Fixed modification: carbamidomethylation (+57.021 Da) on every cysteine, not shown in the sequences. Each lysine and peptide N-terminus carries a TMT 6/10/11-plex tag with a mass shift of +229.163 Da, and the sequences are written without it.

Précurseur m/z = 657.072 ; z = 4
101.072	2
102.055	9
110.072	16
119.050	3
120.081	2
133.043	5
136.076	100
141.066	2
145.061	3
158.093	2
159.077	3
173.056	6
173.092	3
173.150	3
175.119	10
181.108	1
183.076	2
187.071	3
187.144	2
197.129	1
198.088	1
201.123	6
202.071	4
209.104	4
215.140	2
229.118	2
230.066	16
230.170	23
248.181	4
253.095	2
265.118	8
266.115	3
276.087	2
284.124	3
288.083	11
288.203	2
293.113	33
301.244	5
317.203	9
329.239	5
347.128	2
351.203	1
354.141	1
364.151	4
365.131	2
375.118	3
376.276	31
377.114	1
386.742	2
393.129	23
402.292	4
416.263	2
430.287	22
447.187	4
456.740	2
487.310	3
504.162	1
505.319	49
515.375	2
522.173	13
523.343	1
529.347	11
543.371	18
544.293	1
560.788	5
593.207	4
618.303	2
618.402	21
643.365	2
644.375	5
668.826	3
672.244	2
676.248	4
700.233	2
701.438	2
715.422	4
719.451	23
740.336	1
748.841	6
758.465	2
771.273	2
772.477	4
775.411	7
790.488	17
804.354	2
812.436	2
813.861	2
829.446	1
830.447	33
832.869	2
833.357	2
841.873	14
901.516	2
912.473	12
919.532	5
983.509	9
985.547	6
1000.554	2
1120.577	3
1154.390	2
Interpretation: SLLN[+0.9840]GDIGECTDHAHMDLQLR (strong)
Modifications: deamidation on N4
Elemental formula: C106[13C]4H178N31[15N]O38S2
Explained intensity: 36%
Bonds covered: 19 of 20
Annotation:
175.119	y1
288.203	y2
416.263	y3
529.347	y4
644.375	y5
775.411	y6
912.473	y7
456.740	y7++
983.509	y8
1120.577	y9
560.788	y9++
618.303	y10++
668.826	y11++
748.841	y12++
841.873	y14++
317.203	b1
430.287	b2
543.371	b3
715.422	b5
830.447	b6
1000.554	b8
158.093	y1-NH3
740.336	y12-NH3++
804.354	y13-H2O++
832.869	y14-H2O++
833.357	y14-NH3++
812.436	b6-H2O
402.292	a2
515.375	a3
288.083	int(N[+0.9840]GD)
354.141	int(TDH)
377.114	int(CTD)
101.072	imm(Q)
102.055	imm(E)
110.072	imm(H)
133.043	imm(C(cam))
230.170	intact tag

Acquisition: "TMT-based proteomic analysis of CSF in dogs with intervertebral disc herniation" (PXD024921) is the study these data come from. This sample is of Canis lupus familiaris origin. Conditions of this sample: material: cerebrospinal fluid; multiplexed groups: intervertebral disc herniation and healthy control, with pooled internal standard. Enzyme: trypsin. Run on Q Exactive Plus.